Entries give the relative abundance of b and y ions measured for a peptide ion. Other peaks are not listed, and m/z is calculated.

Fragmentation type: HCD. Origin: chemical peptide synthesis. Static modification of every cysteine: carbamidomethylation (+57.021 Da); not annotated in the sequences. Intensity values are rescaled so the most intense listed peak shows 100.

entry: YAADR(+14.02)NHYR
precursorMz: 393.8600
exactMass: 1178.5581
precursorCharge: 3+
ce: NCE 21
235.11 ; intensité 10 [b2] / 338.18 ; intensité 1 [y2] / 380.20 ; intensité 4 [y5++] / 437.72 ; intensité 5 [y6++] /
473.24 ; intensité 100 [y7++] / 508.75 ; intensité 96 [y8++]
$$$$

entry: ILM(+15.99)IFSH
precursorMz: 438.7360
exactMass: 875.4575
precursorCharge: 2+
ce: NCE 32
156.08 ; intensité 100 [y1] / 227.18 ; intensité 34 [b2] / 243.11 ; intensité 100 [y2] / 325.65 ; intensité 6 [y5++] /
374.21 ; intensité 22 [b3] / 382.19 ; intensité 20 [y6++] / 390.18 ; intensité 75 [y3] / 503.26 ; intensité 57 [y4] /
650.30 ; intensité 76 [y5] / 763.38 ; intensité 29 [y6]
$$$$

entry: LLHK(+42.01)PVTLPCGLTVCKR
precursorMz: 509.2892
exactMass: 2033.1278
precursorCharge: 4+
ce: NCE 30
175.12 ; intensité 3 [y1] / 227.18 ; intensité 2 [b2] / 316.20 ; intensité 3 [b5++] / 364.19 ; intensité 22 [y9+++] /
364.23 ; intensité 2 [b3] / 365.73 ; intensité 4 [b6++] / 416.26 ; intensité 9 [b7++] / 463.24 ; intensité 4 [y3] /
472.80 ; intensité 2 [b8++] / 497.25 ; intensité 13 [y8++] / 534.34 ; intensité 12 [b4] / 545.78 ; intensité 100 [y9++] /
562.31 ; intensité 4 [y4] / 602.32 ; intensité 10 [y10++] / 603.33 ; intensité 2 [y15+++] / 652.84 ; intensité 7 [y11++] /
663.36 ; intensité 10 [y5] / 730.46 ; intensité 4 [b6] / 776.44 ; intensité 3 [y6] / 831.51 ; intensité 8 [b7] /
833.47 ; intensité 12 [y7] / 944.59 ; intensité 2 [b8] / 993.50 ; intensité 6 [y8] / 1090.55 ; intensité 2 [y9]
$$$$

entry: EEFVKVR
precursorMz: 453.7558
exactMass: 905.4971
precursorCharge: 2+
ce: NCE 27
175.12 ; intensité 22 [y1] / 251.18 ; intensité 6 [y4++] / 259.09 ; intensité 41 [b2] / 274.19 ; intensité 30 [y2] /
324.71 ; intensité 75 [y5++] / 389.23 ; intensité 22 [y6++] / 402.28 ; intensité 100 [y3] / 406.16 ; intensité 13 [b3] /
501.35 ; intensité 65 [y4] / 505.23 ; intensité 2 [b4] / 648.42 ; intensité 94 [y5] / 732.39 ; intensité 2 [b6] /
777.46 ; intensité 6 [y6]
$$$$

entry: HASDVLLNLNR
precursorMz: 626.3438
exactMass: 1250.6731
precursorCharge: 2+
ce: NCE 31
175.12 ; intensité 7 [y1] / 209.10 ; intensité 100 [b2] / 289.16 ; intensité 3 [y2] / 296.14 ; intensité 5 [b3] /
402.25 ; intensité 3 [y3] / 411.16 ; intensité 12 [b4] / 510.23 ; intensité 9 [b5] / 516.29 ; intensité 8 [y4] /
623.31 ; intensité 7 [b6] / 629.37 ; intensité 14 [y5] / 736.40 ; intensité 3 [b7] / 742.46 ; intensité 18 [y6] /
841.53 ; intensité 20 [y7] / 850.44 ; intensité 2 [b8] / 956.55 ; intensité 13 [y8] / 963.53 ; intensité 1 [b9] /
1043.58 ; intensité 85 [y9] / 1114.62 ; intensité 46 [y10]
$$$$

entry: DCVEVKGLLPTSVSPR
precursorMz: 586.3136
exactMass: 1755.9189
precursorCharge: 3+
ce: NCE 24
272.17 ; intensité 1 [y2] / 276.06 ; intensité 18 [b2] / 359.20 ; intensité 7 [y3] / 372.21 ; intensité 100 [y7++] /
375.13 ; intensité 5 [b3] / 428.75 ; intensité 6 [y8++] / 451.23 ; intensité 4 [b8++] / 458.27 ; intensité 6 [y4] /
504.18 ; intensité 9 [b4] / 507.77 ; intensité 3 [b9++] / 545.30 ; intensité 19 [y5] / 556.29 ; intensité 1 [b10++] /
577.85 ; intensité 4 [y11++] / 603.24 ; intensité 10 [b5] / 627.38 ; intensité 5 [y12++] / 646.35 ; intensité 15 [y6] /
691.90 ; intensité 12 [y13++] / 741.44 ; intensité 22 [y14++] / 743.40 ; intensité 52 [y7] / 788.36 ; intensité 4 [b7] /
856.49 ; intensité 2 [y8] / 901.44 ; intensité 21 [b8] / 1014.53 ; intensité 24 [b9] / 1026.59 ; intensité 2 [y10]
$$$$

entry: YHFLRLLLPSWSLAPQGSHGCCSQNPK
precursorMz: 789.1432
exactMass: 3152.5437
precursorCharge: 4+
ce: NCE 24
147.11 ; intensité 5 [y1] / 244.17 ; intensité 14 [y2] / 301.13 ; intensité 35 [b2] / 358.21 ; intensité 3 [y3] /
415.74 ; intensité 4 [b6++] / 448.20 ; intensité 6 [b3] / 472.28 ; intensité 25 [b7++] / 486.21 ; intensité 7 [y13+++] /
509.89 ; intensité 2 [y14+++] / 528.82 ; intensité 59 [b8++] / 544.22 ; intensité 3 [y9++] / 577.35 ; intensité 7 [b9++] /
616.25 ; intensité 4 [y11++] / 620.86 ; intensité 9 [b10++] / 638.62 ; intensité 5 [y17+++] / 680.28 ; intensité 2 [y12++] /
699.98 ; intensité 50 [y19+++] / 713.90 ; intensité 6 [b11++] / 717.38 ; intensité 4 [b5] / 728.81 ; intensité 100 [y13++] /
735.40 ; intensité 4 [b19+++] / 737.67 ; intensité 7 [y20+++] / 754.40 ; intensité 3 [b20+++] / 757.42 ; intensité 15 [b12++] /
764.33 ; intensité 52 [y14++] / 775.37 ; intensité 11 [y21+++] / 813.96 ; intensité 4 [b13++] / 820.87 ; intensité 29 [y15++] /
830.47 ; intensité 4 [b6] / 849.48 ; intensité 13 [b14++] / 864.38 ; intensité 45 [y16++] / 902.79 ; intensité 4 [y24+++] /
943.55 ; intensité 15 [b7] / 950.38 ; intensité 5 [y8] / 951.81 ; intensité 27 [y25+++] / 957.42 ; intensité 13 [y17++] /
997.50 ; intensité 4 [y26+++] / 1000.94 ; intensité 12 [y18++] / 1049.47 ; intensité 37 [y19++] / 1056.64 ; intensité 53 [b8] /
1106.01 ; intensité 3 [y20++] / 1231.49 ; intensité 3 [y11] / 1240.72 ; intensité 6 [b10] / 1456.61 ; intensité 7 [y13]
$$$$

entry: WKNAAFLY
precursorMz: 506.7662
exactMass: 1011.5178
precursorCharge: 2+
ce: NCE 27
182.08 ; intensité 100 [y1] / 295.17 ; intensité 37 [y2] / 315.18 ; intensité 3 [b2] / 359.69 ; intensité 7 [b6++] /
416.23 ; intensité 3 [b7++] / 429.22 ; intensité 1 [b3] / 500.26 ; intensité 3 [b4] / 571.30 ; intensité 12 [b5] /
718.37 ; intensité 62 [b6] / 826.45 ; intensité 8 [y7] / 831.45 ; intensité 38 [b7]
$$$$

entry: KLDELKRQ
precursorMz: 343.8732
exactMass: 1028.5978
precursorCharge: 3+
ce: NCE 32
147.08 ; intensité 10 [y1] / 216.14 ; intensité 3 [y3++] / 242.19 ; intensité 6 [b2] / 272.68 ; intensité 25 [y4++] /
303.18 ; intensité 52 [y2] / 337.20 ; intensité 10 [y5++] / 357.21 ; intensité 4 [b3] / 394.72 ; intensité 41 [y6++] /
431.27 ; intensité 100 [y3] / 451.26 ; intensité 32 [y7++] / 544.36 ; intensité 49 [y4] / 673.40 ; intensité 48 [y5] /
788.43 ; intensité 80 [y6]
$$$$

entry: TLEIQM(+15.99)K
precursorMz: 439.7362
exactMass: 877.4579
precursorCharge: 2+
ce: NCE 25
147.11 ; intensité 2 [y1] / 215.14 ; intensité 43 [b2] / 294.15 ; intensité 8 [y2] / 344.18 ; intensité 8 [b3] /
389.21 ; intensité 7 [y6++] / 422.21 ; intensité 7 [y3] / 535.29 ; intensité 22 [y4] / 664.33 ; intensité 100 [y5] /
777.42 ; intensité 6 [y6]
$$$$

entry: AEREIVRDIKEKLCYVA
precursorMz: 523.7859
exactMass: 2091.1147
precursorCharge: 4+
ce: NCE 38
189.12 ; intensité 7 [y2] / 201.09 ; intensité 3 [b2] / 357.19 ; intensité 3 [b3] / 427.75 ; intensité 7 [b7++] /
447.25 ; intensité 5 [b11+++] / 485.26 ; intensité 100 [b8++] / 489.95 ; intensité 6 [b12+++] / 527.64 ; intensité 9 [b13+++] /
541.80 ; intensité 7 [b9++] / 562.31 ; intensité 3 [y9++] / 580.99 ; intensité 30 [b14+++] / 605.85 ; intensité 8 [b10++] /
635.34 ; intensité 43 [b15+++] / 668.36 ; intensité 3 [b16+++] / 670.37 ; intensité 9 [b11++] / 698.38 ; intensité 2 [b6] /
734.42 ; intensité 14 [b12++] / 790.96 ; intensité 10 [b13++] / 870.97 ; intensité 3 [b14++] / 952.51 ; intensité 3 [b15++] /
969.51 ; intensité 1 [b8]
$$$$

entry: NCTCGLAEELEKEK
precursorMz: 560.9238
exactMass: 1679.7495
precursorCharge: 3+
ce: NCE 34
147.11 ; intensité 35 [y1] / 275.08 ; intensité 48 [b2] / 276.16 ; intensité 33 [y2] / 323.69 ; intensité 5 [y5++] /
388.21 ; intensité 5 [y6++] / 404.25 ; intensité 49 [y3] / 452.73 ; intensité 15 [y7++] / 488.25 ; intensité 49 [y8++] /
533.29 ; intensité 55 [y4] / 544.80 ; intensité 14 [y9++] / 573.31 ; intensité 62 [y10++] / 593.18 ; intensité 16 [b5] /
646.38 ; intensité 57 [y5] / 653.32 ; intensité 67 [y11++] / 703.85 ; intensité 34 [y12++] / 775.42 ; intensité 61 [y6] /
783.86 ; intensité 8 [y13++] / 904.46 ; intensité 59 [y7] / 975.50 ; intensité 100 [y8] / 1088.58 ; intensité 22 [y9] /
1145.60 ; intensité 55 [y10]
$$$$

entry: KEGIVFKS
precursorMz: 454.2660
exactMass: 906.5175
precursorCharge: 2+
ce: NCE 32
106.05 ; intensité 14 [y1] / 234.14 ; intensité 93 [y2] / 258.14 ; intensité 29 [b2] / 315.17 ; intensité 7 [b3] /
381.21 ; intensité 64 [y3] / 428.25 ; intensité 36 [b4] / 480.28 ; intensité 21 [y4] / 527.32 ; intensité 86 [b5] /
650.39 ; intensité 36 [y6] / 674.39 ; intensité 100 [b6] / 779.43 ; intensité 50 [y7]
$$$$

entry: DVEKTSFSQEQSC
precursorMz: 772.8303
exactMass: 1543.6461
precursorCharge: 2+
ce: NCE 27
179.05 ; intensité 65 [y1] / 215.10 ; intensité 20 [b2] / 266.08 ; intensité 100 [y2] / 344.15 ; intensité 9 [b3] /
394.14 ; intensité 19 [y3] / 472.24 ; intensité 7 [b4] / 511.74 ; intensité 2 [b9++] / 523.18 ; intensité 9 [y4] /
573.29 ; intensité 11 [b5] / 576.26 ; intensité 8 [b10++] / 640.29 ; intensité 2 [b11++] / 651.24 ; intensité 6 [y5] /
660.32 ; intensité 10 [b6] / 665.78 ; intensité 4 [y11++] / 683.81 ; intensité 12 [b12++] / 738.27 ; intensité 15 [y6] /
807.39 ; intensité 17 [b7] / 885.34 ; intensité 4 [y7] / 894.42 ; intensité 7 [b8] / 972.37 ; intensité 3 [y8] /
1022.48 ; intensité 13 [b9] / 1073.42 ; intensité 3 [y9] / 1151.52 ; intensité 17 [b10] / 1201.52 ; intensité 8 [y10] /
1279.58 ; intensité 21 [b11] / 1330.56 ; intensité 8 [y11] / 1366.61 ; intensité 9 [b12]
$$$$